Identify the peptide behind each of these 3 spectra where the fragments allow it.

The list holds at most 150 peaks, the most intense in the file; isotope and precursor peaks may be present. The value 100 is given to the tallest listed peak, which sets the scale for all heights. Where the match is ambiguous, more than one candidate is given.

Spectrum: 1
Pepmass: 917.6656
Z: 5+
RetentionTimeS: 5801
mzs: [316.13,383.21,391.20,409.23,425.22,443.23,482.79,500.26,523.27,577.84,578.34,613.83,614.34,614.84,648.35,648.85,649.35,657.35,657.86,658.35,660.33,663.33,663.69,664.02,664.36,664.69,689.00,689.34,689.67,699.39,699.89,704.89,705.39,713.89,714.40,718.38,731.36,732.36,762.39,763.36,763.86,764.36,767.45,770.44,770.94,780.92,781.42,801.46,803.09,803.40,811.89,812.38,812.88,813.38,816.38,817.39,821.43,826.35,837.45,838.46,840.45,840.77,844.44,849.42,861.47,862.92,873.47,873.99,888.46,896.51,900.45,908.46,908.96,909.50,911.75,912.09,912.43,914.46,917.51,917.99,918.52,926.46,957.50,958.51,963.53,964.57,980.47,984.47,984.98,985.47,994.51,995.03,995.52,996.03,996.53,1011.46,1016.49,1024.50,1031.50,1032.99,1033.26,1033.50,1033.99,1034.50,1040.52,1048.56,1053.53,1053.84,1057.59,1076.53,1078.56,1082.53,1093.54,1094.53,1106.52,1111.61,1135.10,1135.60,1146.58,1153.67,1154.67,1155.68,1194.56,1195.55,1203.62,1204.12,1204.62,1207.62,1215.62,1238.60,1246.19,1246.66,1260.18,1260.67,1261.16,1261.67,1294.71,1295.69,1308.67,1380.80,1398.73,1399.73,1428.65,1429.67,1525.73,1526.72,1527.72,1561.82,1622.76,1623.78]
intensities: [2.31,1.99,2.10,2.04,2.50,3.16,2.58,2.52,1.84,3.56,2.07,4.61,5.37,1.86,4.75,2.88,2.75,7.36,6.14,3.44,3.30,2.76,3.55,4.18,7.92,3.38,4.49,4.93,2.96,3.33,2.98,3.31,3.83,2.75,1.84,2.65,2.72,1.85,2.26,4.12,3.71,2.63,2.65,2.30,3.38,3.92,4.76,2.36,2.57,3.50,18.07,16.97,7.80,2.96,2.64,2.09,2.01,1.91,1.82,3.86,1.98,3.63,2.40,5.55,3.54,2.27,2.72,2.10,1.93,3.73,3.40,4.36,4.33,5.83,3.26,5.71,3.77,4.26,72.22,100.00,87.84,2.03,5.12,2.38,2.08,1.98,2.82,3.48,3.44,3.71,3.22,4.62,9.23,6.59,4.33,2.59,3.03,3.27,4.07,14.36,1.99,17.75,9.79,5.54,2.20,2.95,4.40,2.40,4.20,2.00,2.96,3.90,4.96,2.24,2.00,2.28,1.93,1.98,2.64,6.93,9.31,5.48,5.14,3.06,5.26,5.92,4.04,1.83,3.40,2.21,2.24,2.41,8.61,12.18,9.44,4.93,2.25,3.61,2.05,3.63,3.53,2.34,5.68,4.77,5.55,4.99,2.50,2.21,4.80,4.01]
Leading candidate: HILRPYLAFDSILC[Propionamide]EALQHNLPPFTPPPHTEDSVYPMPR with an M+1 precursor
Est. probability: 95%
Peak labels:
* 811.89 = y14++
* 1033.50 = y18++ iso1
* 812.38 = y14++ iso1
* 1032.99 = y18++
* 1260.67 = b21++ iso1
* 1033.99 = y18++ iso2
* 1260.18 = b21++
* 812.88 = y14++ iso2
* 657.35 = b11++
* 657.86 = b11++ iso1
* 1204.12 = b20++ iso1
* 1428.65 = y12
* 849.42 = y7
* 1525.73 = y13
* 1034.50 = y18++ iso3
* 614.34 = b10++ iso1
* 1203.62 = b20++
* 1194.56 = y10
* 957.50 = b16++
* 1526.72 = y13 iso1
* 689.34 = y18+++ iso1
* 1622.76 = y14
* 648.35 = b11-H2O++
* 613.83 = b10++
* 689.00 = y18+++
* 914.46 = y24+++
* 763.36 = y13++
* 1204.62 = b20++ iso2
* 705.39 = b12-NH3++
* 985.47 = y17++ iso2
* 763.86 = y13++ iso1
* 840.77 = b21+++ iso1
* 1295.69 = b11-H2O
* 984.47 = y17++
* 658.35 = b11++ iso2
* 984.98 = y17++ iso1
* 770.94 = b13++ iso1
* 704.89 = b12-H2O++
* 1024.50 = y18-NH3++
* 443.23 = internal PPFT
* 689.67 = y18+++ iso2
* 813.38 = y14++ iso3
* 648.85 = b11-H2O++ iso1
* 663.33 = y5
* 649.35 = b11-H2O++ iso2
* 713.89 = b12++
* 1146.58 = precursor++++
* 764.36 = y13++ iso2
* 482.79 = b8++
* 500.26 = y4
* 1527.72 = y13 iso2
* 425.22 = y7++
* 770.44 = b13++
* 762.39 = y6
* 840.45 = b21+++
* 964.57 = b8
* 614.84 = b10++ iso2
* 714.40 = b12++ iso1

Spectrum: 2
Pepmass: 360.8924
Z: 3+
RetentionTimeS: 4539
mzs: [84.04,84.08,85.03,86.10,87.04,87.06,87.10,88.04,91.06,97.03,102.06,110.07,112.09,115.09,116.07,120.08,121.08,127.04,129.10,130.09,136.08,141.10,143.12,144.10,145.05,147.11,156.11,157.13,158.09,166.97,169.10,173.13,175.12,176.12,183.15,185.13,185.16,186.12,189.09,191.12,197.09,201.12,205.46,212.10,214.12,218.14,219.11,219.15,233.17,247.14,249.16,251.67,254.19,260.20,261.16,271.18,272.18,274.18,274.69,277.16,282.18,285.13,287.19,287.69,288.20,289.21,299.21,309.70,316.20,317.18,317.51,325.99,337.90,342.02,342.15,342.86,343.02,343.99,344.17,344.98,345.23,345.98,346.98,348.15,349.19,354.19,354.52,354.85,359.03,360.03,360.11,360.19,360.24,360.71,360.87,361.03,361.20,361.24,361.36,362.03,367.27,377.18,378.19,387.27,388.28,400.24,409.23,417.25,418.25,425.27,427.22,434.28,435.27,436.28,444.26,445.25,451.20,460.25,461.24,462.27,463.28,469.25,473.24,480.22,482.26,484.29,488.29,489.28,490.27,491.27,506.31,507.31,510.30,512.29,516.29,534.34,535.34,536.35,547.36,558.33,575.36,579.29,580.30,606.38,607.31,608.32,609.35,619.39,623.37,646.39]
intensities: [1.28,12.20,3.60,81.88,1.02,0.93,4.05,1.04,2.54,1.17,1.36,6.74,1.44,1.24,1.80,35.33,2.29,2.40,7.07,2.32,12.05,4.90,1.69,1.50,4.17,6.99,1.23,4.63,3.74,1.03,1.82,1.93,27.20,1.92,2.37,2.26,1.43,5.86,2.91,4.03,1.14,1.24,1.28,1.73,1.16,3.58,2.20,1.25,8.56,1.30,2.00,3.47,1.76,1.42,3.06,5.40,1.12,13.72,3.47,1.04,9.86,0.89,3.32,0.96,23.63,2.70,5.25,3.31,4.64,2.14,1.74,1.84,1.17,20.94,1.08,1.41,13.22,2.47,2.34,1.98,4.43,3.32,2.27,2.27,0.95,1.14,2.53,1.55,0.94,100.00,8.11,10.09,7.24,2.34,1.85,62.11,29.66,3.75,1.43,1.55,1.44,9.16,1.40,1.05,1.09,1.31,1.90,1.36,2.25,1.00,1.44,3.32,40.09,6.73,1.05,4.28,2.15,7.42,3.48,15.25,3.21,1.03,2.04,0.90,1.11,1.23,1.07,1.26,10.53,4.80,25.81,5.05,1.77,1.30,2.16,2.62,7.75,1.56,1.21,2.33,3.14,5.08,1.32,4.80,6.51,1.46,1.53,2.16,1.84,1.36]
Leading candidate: [Carbamidomethyl]-LKYLAFLR
Est. probability: 70%
Close rivals: anything else (prob. 30%)
Peak labels:
* 86.10 = L/I immonium
* 435.27 = y3
* 120.08 = F immonium
* 175.12 = y1
* 506.31 = y4
* 288.20 = y2
* 462.27 = b3
* 84.08 = K-NH3 immonium
* 136.08 = Y immonium
* 282.18 = b2-NH3
* 233.17 = internal FL-CO
* 436.28 = y3 iso1
* 271.18 = y2-NH3
* 299.21 = b2
* 507.31 = y4 iso1
* 141.10 = b2-H2O++
* 157.13 = internal LA-CO
* 445.25 = b3-NH3
* 87.10 = L/I immonium iso1
* 191.12 = internal AF-CO
* 158.09 = y1-NH3
* 218.14 = y3++
* 434.28 = a3
* 463.28 = b3 iso1
* 575.36 = b4
* 261.16 = internal FL
* 289.21 = y2 iso1
* 558.33 = b4-NH3
* 121.08 = F immonium iso1
* 185.13 = internal LA
* 418.25 = y3-NH3
* 219.11 = internal AF
* 619.39 = y5
* 249.16 = internal YL-CO
* 176.12 = y1 iso1
* 143.12 = a1
* 112.09 = R-NH3 immonium
* 646.39 = b5
* 489.28 = y4-NH3
* 547.36 = a4
* 272.18 = y2-NH3 iso1
* 444.26 = b3-H2O
* 277.16 = internal YL

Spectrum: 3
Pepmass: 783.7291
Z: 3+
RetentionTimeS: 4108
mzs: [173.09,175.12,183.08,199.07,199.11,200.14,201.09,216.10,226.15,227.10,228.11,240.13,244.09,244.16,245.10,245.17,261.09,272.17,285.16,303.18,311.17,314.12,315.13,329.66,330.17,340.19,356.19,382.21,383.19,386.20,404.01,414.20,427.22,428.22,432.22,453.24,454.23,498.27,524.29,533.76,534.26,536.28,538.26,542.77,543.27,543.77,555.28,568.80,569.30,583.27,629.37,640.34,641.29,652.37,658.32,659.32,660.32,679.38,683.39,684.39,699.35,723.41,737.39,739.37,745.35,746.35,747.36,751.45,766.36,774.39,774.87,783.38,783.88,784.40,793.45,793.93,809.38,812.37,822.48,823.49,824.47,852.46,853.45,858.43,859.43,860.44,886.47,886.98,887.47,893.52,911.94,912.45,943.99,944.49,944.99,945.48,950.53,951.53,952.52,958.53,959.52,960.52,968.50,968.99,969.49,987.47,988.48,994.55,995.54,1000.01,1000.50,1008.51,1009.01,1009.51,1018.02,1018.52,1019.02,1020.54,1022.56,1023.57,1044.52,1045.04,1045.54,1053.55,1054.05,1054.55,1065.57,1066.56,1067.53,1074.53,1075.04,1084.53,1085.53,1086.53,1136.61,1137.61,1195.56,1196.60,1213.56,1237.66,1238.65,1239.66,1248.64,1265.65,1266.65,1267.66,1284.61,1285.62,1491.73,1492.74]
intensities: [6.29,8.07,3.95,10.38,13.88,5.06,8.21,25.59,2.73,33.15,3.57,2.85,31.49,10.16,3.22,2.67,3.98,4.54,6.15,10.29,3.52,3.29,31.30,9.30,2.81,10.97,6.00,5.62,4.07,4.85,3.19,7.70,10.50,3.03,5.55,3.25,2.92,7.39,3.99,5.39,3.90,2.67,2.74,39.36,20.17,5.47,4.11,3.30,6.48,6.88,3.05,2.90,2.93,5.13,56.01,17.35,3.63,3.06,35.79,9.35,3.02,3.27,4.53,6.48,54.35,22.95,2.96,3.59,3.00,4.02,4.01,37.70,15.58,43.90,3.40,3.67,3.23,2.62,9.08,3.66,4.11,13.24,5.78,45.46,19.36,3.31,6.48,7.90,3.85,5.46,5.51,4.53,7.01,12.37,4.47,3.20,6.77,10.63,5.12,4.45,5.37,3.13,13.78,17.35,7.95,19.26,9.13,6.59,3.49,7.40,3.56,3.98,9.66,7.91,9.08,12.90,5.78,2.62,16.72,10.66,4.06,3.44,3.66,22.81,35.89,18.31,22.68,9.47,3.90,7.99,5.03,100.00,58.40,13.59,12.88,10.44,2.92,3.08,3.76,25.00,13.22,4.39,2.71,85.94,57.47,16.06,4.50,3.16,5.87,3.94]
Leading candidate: [Carbamidomethyl]-GEAVLRPGLDAEPELSPEEQR
Est. probability: 65%
Close rivals: anything else (prob. 35%)
Peak labels:
* 1084.53 = y9
* 1265.65 = b12
* 1085.53 = y9 iso1
* 1266.65 = b12 iso1
* 658.32 = y5
* 745.35 = y6
* 858.43 = y7
* 542.77 = y9++
* 1054.05 = y19++ iso1
* 683.39 = b6
* 227.10 = internal EP
* 244.09 = b2
* 315.13 = b3
* 216.10 = a2
* 1237.66 = a12
* 746.35 = y6 iso1
* 1053.55 = y19++
* 1065.57 = b10
* 543.27 = y9++ iso1
* 859.43 = y7 iso1
* 987.47 = y8
* 1054.55 = y19++ iso2
* 659.32 = y5 iso1
* 968.99 = y17++ iso1
* 1267.66 = b12 iso2
* 199.11 = internal EP-CO
* 968.50 = y17++
* 1086.53 = y9 iso2
* 1018.52 = y18++ iso1
* 1136.61 = b11
* 340.19 = internal PEL
* 1137.61 = b11 iso1
* 303.18 = y2
* 684.39 = b6 iso1
* 329.66 = y5++
* 988.48 = y8 iso1
* 1018.02 = y18++
* 201.09 = internal EA
* 175.12 = y1
* 969.49 = y17++ iso2
* 414.20 = b4
* 583.27 = internal PGLDAE
* 950.53 = b9
* 173.09 = internal EA-CO
* 1491.73 = b14
* 1019.02 = y18++ iso2
* 382.21 = b7-NH3++
* 432.22 = y3
* 911.94 = y16++
* 543.77 = y9++ iso2
* 533.76 = y9-H2O++
* 386.20 = a4
* 912.45 = y16++ iso1
* 1284.61 = y11
* 383.19 = internal PGLD
* 524.29 = b10-H2O++
* 183.08 = internal EA-H2O
* 1492.74 = b14 iso1
* 534.26 = y9-H2O++ iso1
* 1213.56 = y10
* 1045.54 = y19-NH3++ iso1
* 660.32 = y5 iso2
* 228.11 = internal EP iso1
* 1045.04 = y19-NH3++
* 860.44 = y7 iso2
* 568.80 = b11++
* 245.10 = b2 iso1
* 1285.62 = y11 iso1
* 747.36 = y6 iso2
* 641.29 = y5-NH3
* 454.23 = internal PGLDA
* 1195.56 = y10-H2O
* 330.17 = internal ELS

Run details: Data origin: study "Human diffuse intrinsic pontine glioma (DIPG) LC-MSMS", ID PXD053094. Sample species: Homo sapiens. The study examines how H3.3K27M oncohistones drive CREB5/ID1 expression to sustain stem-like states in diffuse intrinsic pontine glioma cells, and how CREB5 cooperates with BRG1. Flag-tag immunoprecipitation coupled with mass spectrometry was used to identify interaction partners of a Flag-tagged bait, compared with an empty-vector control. Recorded for this sample: material: anti-Flag immunoprecipitate from whole-cell lysate; extract: Flag affinity pull-down, SDS-PAGE gel bands. The peptides result from digestion with trypsin. Setup: Q Exactive HF, HCD.